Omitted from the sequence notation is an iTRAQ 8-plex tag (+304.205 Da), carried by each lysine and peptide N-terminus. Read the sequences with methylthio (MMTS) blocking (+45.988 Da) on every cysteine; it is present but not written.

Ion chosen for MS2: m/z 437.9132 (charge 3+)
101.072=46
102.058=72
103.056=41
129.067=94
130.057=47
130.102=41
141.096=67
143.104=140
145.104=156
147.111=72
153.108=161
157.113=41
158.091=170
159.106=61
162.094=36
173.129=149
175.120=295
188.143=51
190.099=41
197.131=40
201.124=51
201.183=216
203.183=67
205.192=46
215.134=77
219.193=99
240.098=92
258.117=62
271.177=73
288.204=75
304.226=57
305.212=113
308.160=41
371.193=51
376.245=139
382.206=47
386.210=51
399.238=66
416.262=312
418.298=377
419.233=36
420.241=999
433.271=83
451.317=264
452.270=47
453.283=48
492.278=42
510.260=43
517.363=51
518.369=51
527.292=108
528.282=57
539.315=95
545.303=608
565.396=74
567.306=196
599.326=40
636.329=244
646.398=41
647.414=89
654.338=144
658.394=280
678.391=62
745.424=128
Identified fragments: [(420.24, "b1"), (545.30, "y4"), (416.26, "y3"), (175.12, "y1"), (658.39, "y5"), (636.33, "b3-H2O"), (567.31, "b2"), (158.09, "y1-NH3"), (173.13, "int. SL-CO"), (654.34, "b3"), (745.42, "y6"), (305.21, "tag ion"), (527.29, "y4-H2O"), (539.32, "a2"), (288.20, "y2"), (271.18, "y2-NH3"), (399.24, "y3-NH3"), (528.28, "y4-NH3"), (201.12, "int. SL"), (371.19, "int. LEQ"), (101.07, "Q immonium")]
Putative peptide: DFSLEQLR
Estimated confidence: firm
Modified residues: only the fixed ones; Elemental formula: C51[13C]7H94N15[15N]O18; Intensity explained: 55%; Bond coverage: 7 of 7; Taxon: Homo sapiens; Precursor neutral mass: 1310.718 Da; Stretches of unproven order: none

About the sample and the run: Sampled organism(s): Homo sapiens. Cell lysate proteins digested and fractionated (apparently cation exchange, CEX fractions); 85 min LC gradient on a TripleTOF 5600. Conditions of this sample: strain: Calu-3; material: cells. Enzymatic digestion was performed using trypsin. Instrument = TripleTOF 5600.